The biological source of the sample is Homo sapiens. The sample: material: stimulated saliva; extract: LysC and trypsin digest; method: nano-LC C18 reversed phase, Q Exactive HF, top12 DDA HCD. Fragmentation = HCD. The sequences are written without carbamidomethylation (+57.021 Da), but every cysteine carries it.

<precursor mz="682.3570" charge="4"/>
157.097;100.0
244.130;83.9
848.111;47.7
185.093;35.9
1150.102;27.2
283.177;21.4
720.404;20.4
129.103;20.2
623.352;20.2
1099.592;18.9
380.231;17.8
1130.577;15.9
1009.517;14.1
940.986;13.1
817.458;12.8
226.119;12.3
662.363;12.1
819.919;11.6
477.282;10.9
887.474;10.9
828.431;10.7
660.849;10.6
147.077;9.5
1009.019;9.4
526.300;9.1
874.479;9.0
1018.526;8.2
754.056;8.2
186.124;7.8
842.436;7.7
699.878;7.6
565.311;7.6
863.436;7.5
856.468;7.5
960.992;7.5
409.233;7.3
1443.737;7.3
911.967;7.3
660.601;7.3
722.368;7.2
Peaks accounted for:
- 147.077: y(1)+
- 157.097: a(2)+
- 185.093: b(2)+
- 186.124: GK internal
- 226.119: y(2)-H2O+
- 244.130: y(2)+
- 283.177: PGK internal
- 380.231: PPGK internal
- 409.233: y(8)++
- 477.282: PPGKP internal
- 526.300: y(5)+
- 565.311: PGKPQG internal
- 623.352: y(6)+
- 660.601: y(26)++++
- 660.849: y(26)++++ 13C
- 699.878: y(14)++
- 720.404: y(7)+
- 754.056: y(22)+++
- 817.458: y(8)+
- 819.919: y(16)-NH3++
- 828.431: y(16)++
- 848.111: y(25)+++
- 874.479: y(9)+
- 940.986: y(18)++
- 1009.019: y(20)-H2O++
- 1009.517: y(20)-NH3++
- 1099.592: y(11)+
- 1130.577: y(22)++
Suggested sequence: SPPGKPQGPPQQEGNKPQGPPPPGKPQ
P(correct): 99%
PTMs: none | Precursor mass error: +1.9 ppm | Intensity explained: 81% | Cleavages seen: 14 of 26 | Protein: Basic salivary proline-rich protein 4 (PRB4, P10163) | Position in protein: 241-267 | Protein's organism: Homo sapiens | Precursor neutral mass: 2725.399 Da | Order not shown by the fragments: P3-K5, P6-P9, P10-Q11, Q12-E13, G14-K16, P17-Q18, P23-K25